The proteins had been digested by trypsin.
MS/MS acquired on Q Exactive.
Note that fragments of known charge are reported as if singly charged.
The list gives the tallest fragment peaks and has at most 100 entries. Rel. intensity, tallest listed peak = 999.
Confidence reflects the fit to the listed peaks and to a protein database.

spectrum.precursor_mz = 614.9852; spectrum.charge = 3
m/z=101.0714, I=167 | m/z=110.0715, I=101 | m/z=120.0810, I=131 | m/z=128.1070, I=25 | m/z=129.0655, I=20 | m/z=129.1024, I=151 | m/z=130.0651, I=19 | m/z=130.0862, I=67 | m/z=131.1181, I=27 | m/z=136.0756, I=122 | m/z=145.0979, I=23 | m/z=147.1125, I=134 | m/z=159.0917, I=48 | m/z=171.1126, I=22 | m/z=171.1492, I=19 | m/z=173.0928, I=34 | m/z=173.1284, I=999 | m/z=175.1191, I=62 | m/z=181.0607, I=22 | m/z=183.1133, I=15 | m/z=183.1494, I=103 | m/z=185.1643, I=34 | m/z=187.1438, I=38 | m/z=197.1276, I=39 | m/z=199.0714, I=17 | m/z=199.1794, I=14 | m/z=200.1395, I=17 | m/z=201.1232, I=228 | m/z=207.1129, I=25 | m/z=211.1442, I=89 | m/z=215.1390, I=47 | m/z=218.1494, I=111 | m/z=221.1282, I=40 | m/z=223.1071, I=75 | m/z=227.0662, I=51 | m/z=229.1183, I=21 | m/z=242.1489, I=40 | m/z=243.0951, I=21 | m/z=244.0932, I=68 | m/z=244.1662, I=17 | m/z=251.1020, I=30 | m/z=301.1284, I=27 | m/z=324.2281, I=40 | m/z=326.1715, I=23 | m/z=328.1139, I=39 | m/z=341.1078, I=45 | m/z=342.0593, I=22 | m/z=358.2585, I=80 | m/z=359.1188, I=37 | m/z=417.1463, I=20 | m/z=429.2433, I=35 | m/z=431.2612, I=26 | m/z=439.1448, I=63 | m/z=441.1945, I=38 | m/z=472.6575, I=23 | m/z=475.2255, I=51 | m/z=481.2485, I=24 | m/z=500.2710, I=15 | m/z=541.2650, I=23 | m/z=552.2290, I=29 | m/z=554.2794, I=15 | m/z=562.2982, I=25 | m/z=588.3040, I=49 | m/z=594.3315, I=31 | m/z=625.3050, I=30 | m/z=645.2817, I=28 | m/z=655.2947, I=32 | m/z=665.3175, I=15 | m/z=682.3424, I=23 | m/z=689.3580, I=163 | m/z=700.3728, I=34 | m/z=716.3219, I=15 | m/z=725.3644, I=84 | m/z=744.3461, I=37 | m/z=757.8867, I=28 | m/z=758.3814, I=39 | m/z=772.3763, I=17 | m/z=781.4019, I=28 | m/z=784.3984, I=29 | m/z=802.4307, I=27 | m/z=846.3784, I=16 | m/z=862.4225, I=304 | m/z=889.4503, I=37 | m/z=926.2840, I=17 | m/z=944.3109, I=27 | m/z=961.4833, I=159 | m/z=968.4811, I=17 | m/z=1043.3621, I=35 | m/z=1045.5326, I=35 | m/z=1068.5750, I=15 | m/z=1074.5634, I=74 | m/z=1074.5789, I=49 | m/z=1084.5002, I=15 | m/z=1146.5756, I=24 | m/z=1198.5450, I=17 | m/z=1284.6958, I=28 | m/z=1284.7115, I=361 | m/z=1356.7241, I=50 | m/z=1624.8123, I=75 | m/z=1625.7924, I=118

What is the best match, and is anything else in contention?
SLQDDPLLVHYMNVAK, 0.99

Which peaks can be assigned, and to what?
101.0714 Q immonium
110.0715 H immonium
129.1024 y1-H2O
130.0862 y1-NH3
136.0756 Y immonium
147.1125 y1
171.1126 internal-VA
173.1284 a2
183.1133 b2-H2O
183.1494 internal-PL-CO
200.1395 y2-H2O
201.1232 b2
211.1442 internal-PL
218.1494 y2
242.1489 internal-LQ
244.0932 internal-QD
301.1284 internal-HY
324.2281 internal-PLL
326.1715 internal-DPL
328.1139 internal-DDP
359.1188 internal-QDD
431.2612 y4
441.1945 internal-DDPL
481.2485 y8^2
562.2982 y5
594.3315 y10^2
700.3728 y12^2
725.3644 y6
757.8867 y13^2
758.3814 y13^2+i
862.4225 y7
961.4833 y8
1074.5789 y9
1284.7115 y11
1624.8123 y14-H2O
1625.7924 b14

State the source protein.
Nebulin isoform X1 (neb, A0AC58GGB3), residues 1076 to 1091.